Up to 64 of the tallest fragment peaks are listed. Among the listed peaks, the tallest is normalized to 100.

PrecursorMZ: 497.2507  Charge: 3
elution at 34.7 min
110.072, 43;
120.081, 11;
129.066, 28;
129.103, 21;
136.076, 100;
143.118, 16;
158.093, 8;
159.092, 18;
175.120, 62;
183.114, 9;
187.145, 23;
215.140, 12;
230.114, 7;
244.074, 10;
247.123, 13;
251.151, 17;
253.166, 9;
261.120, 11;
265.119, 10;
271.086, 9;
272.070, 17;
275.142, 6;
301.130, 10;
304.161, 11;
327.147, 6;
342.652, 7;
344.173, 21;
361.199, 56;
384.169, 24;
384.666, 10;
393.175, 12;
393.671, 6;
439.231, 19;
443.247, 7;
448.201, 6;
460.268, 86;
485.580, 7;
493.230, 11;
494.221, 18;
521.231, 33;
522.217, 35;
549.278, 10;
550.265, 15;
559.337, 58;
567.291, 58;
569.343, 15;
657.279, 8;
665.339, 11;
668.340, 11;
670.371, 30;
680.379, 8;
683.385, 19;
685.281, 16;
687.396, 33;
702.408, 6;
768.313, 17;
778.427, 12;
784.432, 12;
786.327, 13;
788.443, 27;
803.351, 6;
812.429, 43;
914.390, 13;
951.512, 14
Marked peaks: 110.072 H immonium; 136.076 Y immonium; 158.093 y1-NH3; 159.092 W immonium; 175.120 y1; 230.114 internal TQ; 251.151 internal LH; 261.120 b4-H2O^2+; 265.119 internal YT; 271.086 b2-H2O; 272.070 b2-NH3; 301.130 internal HY; 342.652 b5-H2O^2+; 344.173 y2-NH3; 361.199 y2; 384.169 b3-H2O; 393.175 b6-H2O^2+; 393.671 b6-NH3^2+; 460.268 y3; 521.231 b4-H2O; 522.217 b4-NH3; 559.337 y4; 670.371 y5-NH3; 685.281 b5-NH3; 687.396 y5; 786.327 b6-NH3; 788.443 y6; 803.351 b6; 914.390 b7-NH3; 951.512 y7
Candidate peptides:
  QC[Carbamidomethyl]LHYTQVVWR 99%
Mods: carbamidomethylation on C2
Formula: C67H100N20O17S
Precursor error: +0.4 ppm
Precursor neutral mass: 1488.730 Da
Order taken from the database: Q1-H4

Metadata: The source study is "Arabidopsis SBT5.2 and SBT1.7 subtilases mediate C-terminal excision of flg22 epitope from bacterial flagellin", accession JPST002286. Experimental condition: organism: Arabidopsis thaliana; strain: Columbia; material: submerged culture medium; genotype: wild type; medium: B5 liquid medium with 1% sucrose; extract: Lys-C/trypsin digest. The peptides result from digestion with trypsin. Recorded with HCD fragmentation (instrument: Q Exactive).